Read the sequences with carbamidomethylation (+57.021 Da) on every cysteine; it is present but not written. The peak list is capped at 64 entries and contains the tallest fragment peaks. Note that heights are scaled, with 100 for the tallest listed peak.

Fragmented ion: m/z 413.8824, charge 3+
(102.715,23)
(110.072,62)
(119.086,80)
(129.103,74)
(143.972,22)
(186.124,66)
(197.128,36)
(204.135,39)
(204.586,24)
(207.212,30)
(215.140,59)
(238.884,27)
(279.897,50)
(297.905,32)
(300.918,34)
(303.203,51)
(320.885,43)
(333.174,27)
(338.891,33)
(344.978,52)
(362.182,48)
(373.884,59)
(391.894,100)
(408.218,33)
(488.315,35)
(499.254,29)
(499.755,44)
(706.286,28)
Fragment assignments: 204.135 (y2) | 303.203 (y3) | 488.315 (y5) | 499.254 (y9++) | 333.174 (y9+++) | 129.103 (y1-H2O) | 186.124 (y2-H2O) | 362.182 (b3-H2O) | 215.140 (a2) | 110.072 (imm(H))
Candidates:
1. EIHEENGKVGK [90%]
Modified residues: none | Calculated mass: 1238.6255 Da | Mass error: -0.1 ppm | Backbone bonds with an ion: 4 of 10 | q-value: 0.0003 | Protein: Thioredoxin reductase (BATR1942_15300, A0ABM5M1P7) | Location: 206-216 | Taxon: Bacillus atrophaeus | Observed mass: 1238.625 Da

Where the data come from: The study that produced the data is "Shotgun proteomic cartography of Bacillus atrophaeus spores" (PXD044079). The biological material was derived from Bacillus atrophaeus ATCC 9372. The enzyme used for digestion was trypsin. Acquisition instrument: Q Exactive HF.